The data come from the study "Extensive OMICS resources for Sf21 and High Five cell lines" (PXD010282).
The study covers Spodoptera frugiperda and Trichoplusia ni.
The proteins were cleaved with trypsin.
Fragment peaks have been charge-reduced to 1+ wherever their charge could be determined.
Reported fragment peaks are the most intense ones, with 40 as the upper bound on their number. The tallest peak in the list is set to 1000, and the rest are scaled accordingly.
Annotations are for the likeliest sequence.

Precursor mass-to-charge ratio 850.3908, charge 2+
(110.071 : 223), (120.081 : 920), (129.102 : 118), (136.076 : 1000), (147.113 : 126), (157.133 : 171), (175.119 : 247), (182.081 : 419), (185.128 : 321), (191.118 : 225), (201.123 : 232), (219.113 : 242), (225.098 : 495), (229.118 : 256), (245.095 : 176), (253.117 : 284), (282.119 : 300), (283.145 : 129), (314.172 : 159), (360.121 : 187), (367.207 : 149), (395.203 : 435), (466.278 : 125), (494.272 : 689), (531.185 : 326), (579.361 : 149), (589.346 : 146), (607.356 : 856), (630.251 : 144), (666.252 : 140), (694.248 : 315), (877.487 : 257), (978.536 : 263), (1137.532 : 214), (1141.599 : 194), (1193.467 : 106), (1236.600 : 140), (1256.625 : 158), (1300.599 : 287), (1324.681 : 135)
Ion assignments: {"y1 +Y": 182.081, "y2 +A": 253.117, "b2 +SH": 225.098, "b3 +G": 282.119, "b4 +L": 395.203, "b5 +V": 494.272, "b6 +L": 607.356, "b11": 1137.532, "b12 +Y": 1300.599, "b6-H2O": 589.346, "b12-CH4SO": 1236.600, "a4": 367.207, "a5": 466.278, "a6": 579.361, "internal FA-CO": 191.118, "internal FA": 219.113, "internal PM(+15.99)": 245.095, "internal PM(+15.99)D": 360.121, "internal PM(+15.99)DGN": 531.185, "internal PM(+15.99)DGNY": 694.248, "immonium H": 110.071, "immonium F": 120.081, "immonium Y": 136.076}
Best match: SHGLVLPM(+15.99)DGNYFAY 0.95
Modifications: oxidation on M8
Formula: C78H110N18O23S
Theoretical neutral mass: 1698.7712 Da
Intensity explained: 72%
Backbone bonds with an ion: 9 of 14
From protein: Aldehyde dehydrogenase, mitochondrial (LOC118273932, A0A2H1VQY3)
Position in protein: 150-164
Organism: Spodoptera frugiperda
Neutral mass: 1698.767 Da
Cleavage: one end was not made by the enzyme
Residues the ladder does not order: S1-H2, P7-N11